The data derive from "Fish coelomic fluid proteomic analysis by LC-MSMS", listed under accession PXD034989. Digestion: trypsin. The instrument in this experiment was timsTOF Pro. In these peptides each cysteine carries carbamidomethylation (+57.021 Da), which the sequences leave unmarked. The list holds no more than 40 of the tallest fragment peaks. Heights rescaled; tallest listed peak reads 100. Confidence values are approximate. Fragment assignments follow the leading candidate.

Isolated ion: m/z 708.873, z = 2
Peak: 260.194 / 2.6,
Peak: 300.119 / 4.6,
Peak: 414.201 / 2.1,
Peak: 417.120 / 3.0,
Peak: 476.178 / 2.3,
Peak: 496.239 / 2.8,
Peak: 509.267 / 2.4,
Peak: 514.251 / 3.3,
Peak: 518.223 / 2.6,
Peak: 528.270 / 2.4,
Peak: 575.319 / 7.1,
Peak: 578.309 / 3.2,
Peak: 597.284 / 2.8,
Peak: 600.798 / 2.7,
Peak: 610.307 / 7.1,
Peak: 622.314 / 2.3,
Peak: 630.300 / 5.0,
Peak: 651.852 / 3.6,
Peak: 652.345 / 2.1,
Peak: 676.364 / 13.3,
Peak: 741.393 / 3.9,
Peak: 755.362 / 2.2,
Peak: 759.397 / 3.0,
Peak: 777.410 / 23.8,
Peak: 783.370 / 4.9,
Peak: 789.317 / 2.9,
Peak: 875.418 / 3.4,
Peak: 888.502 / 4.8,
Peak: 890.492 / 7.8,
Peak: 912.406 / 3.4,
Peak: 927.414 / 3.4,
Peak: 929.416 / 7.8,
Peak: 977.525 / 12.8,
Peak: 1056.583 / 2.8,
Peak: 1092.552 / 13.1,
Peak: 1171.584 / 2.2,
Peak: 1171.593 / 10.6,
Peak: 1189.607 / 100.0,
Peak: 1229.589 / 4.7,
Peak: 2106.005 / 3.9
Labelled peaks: y(2) = 260.194, internal-PDS = 300.119, internal-PDSLT = 514.251, internal-TTWE = 518.223, y(4) = 575.319, b(6)-H2O = 622.314, y(11)++ = 651.852, y(5) = 676.364, y(6)-H2O = 759.397, y(6) = 777.410, y(7) = 890.492, y(8) = 977.525, y(9) = 1092.552, y(10)-H2O = 1171.593, y(10) = 1189.607
Best candidate: NLPDSLTTWEIK (prob. 95%)
Mods: none; Calculated mass: 1415.7296 Da; Backbone bonds with an ion: 9 of 11; Measured neutral mass: 1415.731 Da; Residues whose order the peaks leave open: W9-E10, I11-K12